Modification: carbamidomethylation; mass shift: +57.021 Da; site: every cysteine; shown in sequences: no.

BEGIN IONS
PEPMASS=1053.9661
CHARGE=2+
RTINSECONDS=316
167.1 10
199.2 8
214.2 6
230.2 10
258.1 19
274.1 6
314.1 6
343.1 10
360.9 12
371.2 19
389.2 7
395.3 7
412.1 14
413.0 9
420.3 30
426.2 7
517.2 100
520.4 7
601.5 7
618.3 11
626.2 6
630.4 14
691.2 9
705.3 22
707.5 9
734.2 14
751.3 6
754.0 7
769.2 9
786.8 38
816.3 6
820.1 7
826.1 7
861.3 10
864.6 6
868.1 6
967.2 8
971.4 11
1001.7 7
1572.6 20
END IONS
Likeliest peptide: SSGESSPSEHSSSGVSTPCLK [fairly high, 90%]
Modifications: only the fixed ones
Elemental formula: C83H135N25O37S
Theoretical neutral mass: 2105.9171 Da
Error: +0.2 ppm
Explained intensity: 55%
Cleavages seen: 8 of 20
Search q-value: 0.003
Order not fixed by the main ion series: S1-E4, P7-E9, H10-S13, G14-V15, C19-K21
Marked peaks: 214.2 b3-H2O, 343.1 b4-H2O, 360.9 b4, 420.3 y3, 517.2 y4, 618.3 y5, 630.4 y12²⁺, 691.2 a8, 705.3 y6, 786.8 y15²⁺, 820.1 a9, 861.3 y8, 1572.6 y15

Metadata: Protease: trypsin. The instrument in this experiment was Orbitrap Fusion Lumos. Fragment masses are of low resolution, good to about 0.5 m/z.